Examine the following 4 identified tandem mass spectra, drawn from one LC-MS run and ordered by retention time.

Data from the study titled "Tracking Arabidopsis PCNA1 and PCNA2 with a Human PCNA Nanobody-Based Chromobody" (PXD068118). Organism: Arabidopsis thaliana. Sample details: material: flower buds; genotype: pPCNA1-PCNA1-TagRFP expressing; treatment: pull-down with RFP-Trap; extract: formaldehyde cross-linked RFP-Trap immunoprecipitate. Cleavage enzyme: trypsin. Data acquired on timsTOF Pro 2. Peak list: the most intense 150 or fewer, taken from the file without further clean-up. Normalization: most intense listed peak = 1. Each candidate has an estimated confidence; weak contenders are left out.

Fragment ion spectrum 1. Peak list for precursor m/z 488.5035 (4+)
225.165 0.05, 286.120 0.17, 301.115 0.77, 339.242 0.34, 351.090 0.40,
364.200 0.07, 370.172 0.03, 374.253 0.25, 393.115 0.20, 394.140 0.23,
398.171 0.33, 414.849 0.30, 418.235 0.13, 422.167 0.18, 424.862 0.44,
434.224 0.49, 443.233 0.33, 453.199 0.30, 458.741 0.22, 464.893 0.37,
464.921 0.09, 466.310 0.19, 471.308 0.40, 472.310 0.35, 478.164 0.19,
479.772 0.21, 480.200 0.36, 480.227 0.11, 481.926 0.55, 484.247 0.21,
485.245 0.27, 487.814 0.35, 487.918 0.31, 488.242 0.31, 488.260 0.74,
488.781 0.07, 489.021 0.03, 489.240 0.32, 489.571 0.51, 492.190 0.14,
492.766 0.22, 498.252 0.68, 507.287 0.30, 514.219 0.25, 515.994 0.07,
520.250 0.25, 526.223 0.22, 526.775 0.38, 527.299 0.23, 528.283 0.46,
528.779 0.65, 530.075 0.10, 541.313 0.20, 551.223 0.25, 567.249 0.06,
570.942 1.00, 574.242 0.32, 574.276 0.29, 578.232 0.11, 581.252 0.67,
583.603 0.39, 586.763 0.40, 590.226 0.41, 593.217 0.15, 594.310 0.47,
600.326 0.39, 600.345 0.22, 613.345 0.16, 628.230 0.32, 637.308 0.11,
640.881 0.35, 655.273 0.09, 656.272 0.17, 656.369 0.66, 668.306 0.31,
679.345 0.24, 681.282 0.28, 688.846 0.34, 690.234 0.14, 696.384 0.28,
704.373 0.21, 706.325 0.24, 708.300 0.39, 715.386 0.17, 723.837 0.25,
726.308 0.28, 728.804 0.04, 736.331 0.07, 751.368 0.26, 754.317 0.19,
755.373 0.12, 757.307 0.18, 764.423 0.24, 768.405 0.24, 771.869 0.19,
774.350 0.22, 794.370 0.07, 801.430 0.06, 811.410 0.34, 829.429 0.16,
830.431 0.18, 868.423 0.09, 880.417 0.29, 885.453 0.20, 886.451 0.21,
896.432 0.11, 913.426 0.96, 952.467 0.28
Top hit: KLPANDQEAVGNNEPAKR - 0.90
Peak identities:
434.224	y8-H2O^2
528.283	y10^2
471.308	y4
811.410	y7-NH3
339.242	b3
443.233	y8^2
507.287	b5-NH3
696.384	y6-H2O
374.253	y3
600.345	y5
492.766	y9^2
886.451	y8 M+1
484.247	b9^2
885.453	y8
896.432	b8
868.423	y8-NH3

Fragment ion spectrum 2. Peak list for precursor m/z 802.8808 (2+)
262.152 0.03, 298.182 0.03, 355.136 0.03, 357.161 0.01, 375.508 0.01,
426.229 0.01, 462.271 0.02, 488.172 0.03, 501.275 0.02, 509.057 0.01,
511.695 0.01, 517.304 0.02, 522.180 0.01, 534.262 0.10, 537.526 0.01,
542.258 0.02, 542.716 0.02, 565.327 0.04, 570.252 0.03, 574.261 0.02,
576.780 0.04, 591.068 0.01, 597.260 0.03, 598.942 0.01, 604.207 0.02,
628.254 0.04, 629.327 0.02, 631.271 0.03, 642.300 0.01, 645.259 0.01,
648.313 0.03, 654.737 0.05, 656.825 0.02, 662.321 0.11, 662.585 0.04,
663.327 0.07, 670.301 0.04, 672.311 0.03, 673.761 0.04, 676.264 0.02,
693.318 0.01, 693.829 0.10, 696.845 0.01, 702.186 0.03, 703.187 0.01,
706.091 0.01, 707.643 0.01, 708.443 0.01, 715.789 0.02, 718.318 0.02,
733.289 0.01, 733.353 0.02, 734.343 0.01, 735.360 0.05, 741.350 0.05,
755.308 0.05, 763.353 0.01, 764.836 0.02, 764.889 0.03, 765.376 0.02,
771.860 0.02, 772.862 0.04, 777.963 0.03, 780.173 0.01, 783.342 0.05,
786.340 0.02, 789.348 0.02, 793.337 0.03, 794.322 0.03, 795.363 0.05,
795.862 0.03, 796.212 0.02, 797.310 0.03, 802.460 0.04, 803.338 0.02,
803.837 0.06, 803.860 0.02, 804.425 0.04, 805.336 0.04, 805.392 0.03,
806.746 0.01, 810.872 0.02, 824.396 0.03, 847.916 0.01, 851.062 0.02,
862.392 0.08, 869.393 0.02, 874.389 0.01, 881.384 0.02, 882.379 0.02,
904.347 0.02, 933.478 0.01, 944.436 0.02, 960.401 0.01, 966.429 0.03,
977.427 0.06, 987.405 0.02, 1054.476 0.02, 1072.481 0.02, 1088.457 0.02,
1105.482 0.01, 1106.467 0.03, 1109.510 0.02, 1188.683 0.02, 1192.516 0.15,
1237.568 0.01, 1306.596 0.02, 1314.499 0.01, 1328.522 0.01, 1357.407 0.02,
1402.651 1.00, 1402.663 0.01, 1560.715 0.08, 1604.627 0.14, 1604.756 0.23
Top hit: TTPISQDEAQGQSSR - 0.99
Peak identities:
1402.651	y13
1604.756	parent
1192.516	y11
662.321	y6
534.262	y5
862.392	y8
663.327	y6 M+1
977.427	y9
670.301	int. PISQDE
262.152	y2
1088.457	y10-NH3
733.353	y7
1054.476	b10-NH3
693.318	y13-NH3^2
1105.482	y10
960.401	y9-NH3

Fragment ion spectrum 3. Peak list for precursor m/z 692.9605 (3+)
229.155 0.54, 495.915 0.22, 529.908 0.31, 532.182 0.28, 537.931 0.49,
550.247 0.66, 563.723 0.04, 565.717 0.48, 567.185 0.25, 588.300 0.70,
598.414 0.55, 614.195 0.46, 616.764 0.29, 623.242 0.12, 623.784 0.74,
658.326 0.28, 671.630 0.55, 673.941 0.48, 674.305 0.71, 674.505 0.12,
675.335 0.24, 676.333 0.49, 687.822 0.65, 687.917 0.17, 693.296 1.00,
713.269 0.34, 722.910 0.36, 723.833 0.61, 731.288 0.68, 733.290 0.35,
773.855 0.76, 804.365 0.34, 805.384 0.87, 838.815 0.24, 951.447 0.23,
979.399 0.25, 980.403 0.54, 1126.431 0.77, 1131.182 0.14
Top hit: ADDGGDTVTFM[Oxidation]FESPTQDK - 0.90
Peak identities:
1126.431	b11
773.855	y13^2
588.300	y5
731.288	b8
671.630	parent-CH4SO^3
614.195	b7-H2O
713.269	b8-H2O
804.365	y7
979.399	b10
675.335	y6
951.447	y8

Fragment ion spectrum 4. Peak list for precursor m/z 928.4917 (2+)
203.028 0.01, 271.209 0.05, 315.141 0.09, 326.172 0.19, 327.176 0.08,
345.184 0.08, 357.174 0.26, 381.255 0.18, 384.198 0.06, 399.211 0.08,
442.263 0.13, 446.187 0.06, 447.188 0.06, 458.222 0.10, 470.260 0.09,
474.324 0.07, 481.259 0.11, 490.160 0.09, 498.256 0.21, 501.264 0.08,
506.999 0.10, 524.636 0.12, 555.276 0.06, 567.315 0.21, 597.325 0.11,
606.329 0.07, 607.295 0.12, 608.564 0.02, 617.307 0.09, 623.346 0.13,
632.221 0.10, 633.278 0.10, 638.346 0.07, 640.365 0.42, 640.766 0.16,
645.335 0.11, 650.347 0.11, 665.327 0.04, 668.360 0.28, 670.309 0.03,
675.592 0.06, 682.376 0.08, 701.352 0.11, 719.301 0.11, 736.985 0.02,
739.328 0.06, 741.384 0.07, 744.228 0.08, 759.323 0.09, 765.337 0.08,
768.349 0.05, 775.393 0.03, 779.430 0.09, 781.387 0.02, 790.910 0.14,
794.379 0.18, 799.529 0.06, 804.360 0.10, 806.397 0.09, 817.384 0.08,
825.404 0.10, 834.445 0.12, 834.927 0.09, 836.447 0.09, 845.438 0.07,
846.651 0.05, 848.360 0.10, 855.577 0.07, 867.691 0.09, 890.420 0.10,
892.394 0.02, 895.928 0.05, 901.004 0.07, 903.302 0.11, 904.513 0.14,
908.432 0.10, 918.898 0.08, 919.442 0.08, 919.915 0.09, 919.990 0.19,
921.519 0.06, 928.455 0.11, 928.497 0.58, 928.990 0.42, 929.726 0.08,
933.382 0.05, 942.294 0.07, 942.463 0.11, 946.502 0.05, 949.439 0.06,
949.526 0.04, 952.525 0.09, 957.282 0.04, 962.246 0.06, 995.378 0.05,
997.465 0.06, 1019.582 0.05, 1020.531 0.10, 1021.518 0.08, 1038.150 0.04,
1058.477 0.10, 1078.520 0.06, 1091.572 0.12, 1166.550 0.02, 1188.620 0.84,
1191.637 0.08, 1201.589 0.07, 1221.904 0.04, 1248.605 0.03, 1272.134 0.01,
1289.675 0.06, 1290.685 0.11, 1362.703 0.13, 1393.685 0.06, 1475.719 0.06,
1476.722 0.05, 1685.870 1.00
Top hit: GLPLDATPALLENEFQK - 0.99
Peak identities:
1685.870	y15
1188.620	y10
928.497	parent^2
640.365	a7
668.360	b7
357.174	int. LEN
567.315	b6
498.256	int. PLDAT
326.172	int. PLD
919.990	parent-NH3^2
381.255	b4
794.379	y6
834.445	y15-H2O^2
1091.572	y9
645.335	y11^2
650.347	b7-H2O
1020.531	y8
890.420	y7-NH3
834.927	y15-NH3^2
470.260	int. LLEN
836.447	b9
327.176	int. PLD M+1
1191.637	b12
638.346	int. PALLEN
1289.675	y11
1475.719	y13
1476.722	y13 M+1
949.526	b10
665.327	y5